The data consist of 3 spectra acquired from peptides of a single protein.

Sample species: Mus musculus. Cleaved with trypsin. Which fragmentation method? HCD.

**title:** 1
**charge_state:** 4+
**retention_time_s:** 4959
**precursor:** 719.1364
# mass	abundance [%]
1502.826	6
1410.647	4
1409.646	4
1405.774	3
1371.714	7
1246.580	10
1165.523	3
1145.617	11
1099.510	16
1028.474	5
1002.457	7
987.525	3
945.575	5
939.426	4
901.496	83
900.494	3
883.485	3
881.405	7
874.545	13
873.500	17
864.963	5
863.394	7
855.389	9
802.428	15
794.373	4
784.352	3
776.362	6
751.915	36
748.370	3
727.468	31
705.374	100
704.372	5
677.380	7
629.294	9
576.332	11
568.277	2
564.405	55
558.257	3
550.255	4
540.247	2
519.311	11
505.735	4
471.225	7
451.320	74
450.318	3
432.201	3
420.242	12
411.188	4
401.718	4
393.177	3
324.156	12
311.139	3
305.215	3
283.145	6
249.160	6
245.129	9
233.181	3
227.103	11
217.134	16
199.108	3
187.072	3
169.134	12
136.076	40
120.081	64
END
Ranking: {"(tmtpro)-DVGEPVPFPEPPESFAFYIK(tmtpro)": "firm"}
Identified fragments:
| m/z | ion |
|---|---|
| 451.320 | y1 |
| 564.405 | y2 |
| 727.468 | y3 |
| 874.545 | y4 |
| 945.575 | y5 |
| 1405.774 | y9 |
| 1502.826 | y10 |
| 751.915 | y10^2 |
| 864.963 | y12^2 |
| 420.242 | b1 |
| 519.311 | b2 |
| 576.332 | b3 |
| 705.374 | b4 |
| 802.428 | b5 |
| 901.496 | b6 |
| 1145.617 | b8 |
| 1371.714 | b10 |
| 883.485 | b6-H2O |
| 677.380 | a4 |
| 873.500 | a6 |
| 187.072 | internal GE |
| 199.108 | internal EP-CO |
| 217.134 | internal PF-CO |
| 227.103 | internal EP |
| 245.129 | internal PF |
| 283.145 | internal FY-CO |
| 311.139 | internal FY |
| 324.156 | internal PEP |
| 411.188 | internal PPES |
| 471.225 | internal PFPE |
| 550.255 | internal PEPPE |
| 558.257 | internal PPESF |
| 568.277 | internal PFPEP |
| 629.294 | internal PPESFA |
| 120.081 | imm F |
| 136.076 | imm Y |
| 305.215 | cleaved tag |

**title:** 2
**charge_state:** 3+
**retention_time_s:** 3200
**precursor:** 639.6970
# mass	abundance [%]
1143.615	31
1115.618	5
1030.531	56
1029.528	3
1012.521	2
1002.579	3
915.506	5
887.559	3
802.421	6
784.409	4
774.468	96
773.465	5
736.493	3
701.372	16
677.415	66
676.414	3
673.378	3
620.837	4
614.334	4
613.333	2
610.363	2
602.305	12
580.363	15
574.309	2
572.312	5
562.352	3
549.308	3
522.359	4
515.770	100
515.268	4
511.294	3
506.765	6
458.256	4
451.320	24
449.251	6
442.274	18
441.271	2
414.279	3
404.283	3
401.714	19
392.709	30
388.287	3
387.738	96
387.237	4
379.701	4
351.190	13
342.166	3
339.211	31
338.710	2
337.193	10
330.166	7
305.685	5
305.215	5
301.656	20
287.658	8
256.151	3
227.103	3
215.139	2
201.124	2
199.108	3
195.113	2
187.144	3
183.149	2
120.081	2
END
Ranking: {"(tmtpro)-HC(cam)VTLDLPPEK(tmtpro)": "firm"}
Identified fragments:
| m/z | ion |
|---|---|
| 451.320 | y1 |
| 580.363 | y2 |
| 677.415 | y3 |
| 339.211 | y3^2 |
| 774.468 | y4 |
| 387.738 | y4^2 |
| 887.559 | y5 |
| 1002.579 | y6 |
| 442.274 | b1 |
| 602.305 | b2 |
| 301.656 | b2^2 |
| 701.372 | b3 |
| 351.190 | b3^2 |
| 802.421 | b4 |
| 401.714 | b4^2 |
| 915.506 | b5 |
| 458.256 | b5^2 |
| 1030.531 | b6 |
| 515.770 | b6^2 |
| 1143.615 | b7 |
| 572.312 | b7^2 |
| 620.837 | b8^2 |
| 562.352 | y2-H2O |
| 784.409 | b4-H2O |
| 392.709 | b4-H2O^2 |
| 449.251 | b5-H2O^2 |
| 1012.521 | b6-H2O |
| 506.765 | b6-H2O^2 |
| 414.279 | a1 |
| 574.309 | a2 |
| 673.378 | a3 |
| 1115.618 | a7 |
| 187.144 | internal TL-CO |
| 195.113 | internal PP |
| 199.108 | internal PE-CO |
| 201.124 | internal VT |
| 215.139 | internal TL |
| 227.103 | internal PE |
| 330.166 | internal TLD |
| 305.215 | cleaved tag |

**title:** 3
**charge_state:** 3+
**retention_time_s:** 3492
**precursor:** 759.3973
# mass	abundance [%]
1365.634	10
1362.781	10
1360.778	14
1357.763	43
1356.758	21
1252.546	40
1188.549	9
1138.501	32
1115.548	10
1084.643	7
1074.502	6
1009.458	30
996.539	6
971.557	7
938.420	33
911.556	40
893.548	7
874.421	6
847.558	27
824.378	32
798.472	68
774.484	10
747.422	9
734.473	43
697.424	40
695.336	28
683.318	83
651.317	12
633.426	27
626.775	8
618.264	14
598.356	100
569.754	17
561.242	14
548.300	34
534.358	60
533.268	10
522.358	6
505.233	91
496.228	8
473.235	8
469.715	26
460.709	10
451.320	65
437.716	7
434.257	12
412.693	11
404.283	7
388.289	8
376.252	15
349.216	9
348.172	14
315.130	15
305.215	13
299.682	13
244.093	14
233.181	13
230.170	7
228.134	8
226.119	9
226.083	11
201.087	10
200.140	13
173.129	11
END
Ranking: {"(tmtpro)-AGDM(ox)ENAENILTVM(ox)K(tmtpro)": "firm"}
Identified fragments:
| m/z | ion |
|---|---|
| 451.320 | y1 |
| 598.356 | y2 |
| 299.682 | y2^2 |
| 697.424 | y3 |
| 349.216 | y3^2 |
| 798.472 | y4 |
| 911.556 | y5 |
| 376.252 | b1 |
| 548.300 | b3 |
| 695.336 | b4 |
| 824.378 | b5 |
| 938.420 | b6 |
| 1009.458 | b7 |
| 1138.501 | b8 |
| 1252.546 | b9 |
| 1365.634 | b10 |
| 534.358 | y2-CH4SO |
| 633.426 | y3-CH4SO |
| 734.473 | y4-CH4SO |
| 847.558 | y5-CH4SO |
| 893.548 | y5-H2O |
| 874.421 | b6-CH4SO |
| 1074.502 | b8-CH4SO |
| 1188.549 | b9-CH4SO |
| 200.140 | internal NI-CO |
| 201.087 | internal AE |
| 226.083 | internal EN-H2O |
| 228.134 | internal NI |
| 244.093 | internal EN |
| 315.130 | internal ENA |
| 305.215 | cleaved tag |

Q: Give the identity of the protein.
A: Leucine-rich PPR motif-containing protein, mitochondrial (Lrpprc, Q6PB66).

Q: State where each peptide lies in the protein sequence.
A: AGDMENAENILTVMK (244-258), HCVTLDLPPEK (378-388), DVGEPVPFPEPPESFAFYIK (1363-1382).

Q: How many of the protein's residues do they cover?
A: Sequence coverage: 46/1392 residues, 3%.